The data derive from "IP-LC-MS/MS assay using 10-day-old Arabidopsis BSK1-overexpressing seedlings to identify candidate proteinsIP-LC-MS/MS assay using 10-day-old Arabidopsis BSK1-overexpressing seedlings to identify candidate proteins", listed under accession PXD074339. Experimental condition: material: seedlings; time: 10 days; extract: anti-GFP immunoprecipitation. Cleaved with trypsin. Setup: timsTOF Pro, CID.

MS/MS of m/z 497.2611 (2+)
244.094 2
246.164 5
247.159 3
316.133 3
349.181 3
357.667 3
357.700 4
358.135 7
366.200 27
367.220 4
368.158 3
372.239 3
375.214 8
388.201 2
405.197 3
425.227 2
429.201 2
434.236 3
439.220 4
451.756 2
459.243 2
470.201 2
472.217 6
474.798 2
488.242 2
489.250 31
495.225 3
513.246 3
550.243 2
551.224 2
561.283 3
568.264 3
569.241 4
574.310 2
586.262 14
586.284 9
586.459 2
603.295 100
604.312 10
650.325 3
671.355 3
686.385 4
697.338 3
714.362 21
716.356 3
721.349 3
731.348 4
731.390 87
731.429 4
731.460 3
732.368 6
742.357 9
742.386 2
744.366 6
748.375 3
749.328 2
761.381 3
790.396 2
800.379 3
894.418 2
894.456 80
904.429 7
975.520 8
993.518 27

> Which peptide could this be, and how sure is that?
  VYKNNEAR | 99%

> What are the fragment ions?
y6^2 366.200, y7-NH3^2 439.220, y4 489.250, y5-NH3 586.262, y5 603.295, y6-NH3 714.362, b6-NH3 731.348, y6 731.390, b6 748.375, y7 894.456

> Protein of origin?
Probable xyloglucan endotransglucosylase/hydrolase protein 7 (XTH7, Q8LER3), residues 174 to 181 (other genes whose proteins hold it: 2).

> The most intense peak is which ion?
m/z 603.295 corresponds to y5, i.e. the last 5 residues (NNEAR), charge 1+.

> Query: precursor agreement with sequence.
The calculated m/z comes out at 497.2592, for an error of +3.7 ppm.